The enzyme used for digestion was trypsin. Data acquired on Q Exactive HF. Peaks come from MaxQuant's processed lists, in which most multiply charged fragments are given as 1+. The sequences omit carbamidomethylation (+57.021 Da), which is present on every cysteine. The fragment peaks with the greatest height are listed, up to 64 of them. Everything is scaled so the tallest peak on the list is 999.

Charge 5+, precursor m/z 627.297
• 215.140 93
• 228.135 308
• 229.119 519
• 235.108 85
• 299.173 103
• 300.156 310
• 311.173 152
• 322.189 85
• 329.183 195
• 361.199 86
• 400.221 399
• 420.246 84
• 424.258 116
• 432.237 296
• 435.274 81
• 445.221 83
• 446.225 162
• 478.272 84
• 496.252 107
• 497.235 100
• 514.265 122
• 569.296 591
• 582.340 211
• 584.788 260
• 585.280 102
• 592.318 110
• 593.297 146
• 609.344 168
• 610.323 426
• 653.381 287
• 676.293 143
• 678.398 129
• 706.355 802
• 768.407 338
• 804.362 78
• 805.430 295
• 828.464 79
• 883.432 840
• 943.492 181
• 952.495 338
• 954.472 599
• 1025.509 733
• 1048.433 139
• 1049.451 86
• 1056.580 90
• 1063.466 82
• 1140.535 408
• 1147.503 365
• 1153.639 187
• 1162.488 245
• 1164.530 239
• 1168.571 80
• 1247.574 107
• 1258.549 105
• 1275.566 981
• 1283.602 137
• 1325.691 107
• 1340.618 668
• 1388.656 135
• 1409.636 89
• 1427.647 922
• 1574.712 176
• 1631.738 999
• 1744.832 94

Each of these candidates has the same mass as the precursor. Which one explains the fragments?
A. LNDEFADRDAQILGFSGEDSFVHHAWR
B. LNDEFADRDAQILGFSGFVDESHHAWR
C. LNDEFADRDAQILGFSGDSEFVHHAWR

Select C (LNDEFADRDAQILGFSGDSEFVHHAWR).

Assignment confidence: 99%
Annotated peaks:
* 228.135 = b2
* 235.108 = int(FS)
* 361.199 = y2
* 432.237 = y3
* 569.296 = y4
* 584.788 = y9²⁺
* 706.355 = y5
* 805.430 = y6
* 952.495 = y7
* 1147.503 = b10
* 1164.530 = b21²⁺
* 1168.571 = y9
* 1247.574 = a11
* 1258.549 = b11-NH3
* 1275.566 = b11
* 1283.602 = y10
* 1340.618 = y11
* 1388.656 = b12
* 1409.636 = y12-H2O
* 1427.647 = y12
* 1574.712 = y13
* 1631.738 = y14
* 1744.832 = y15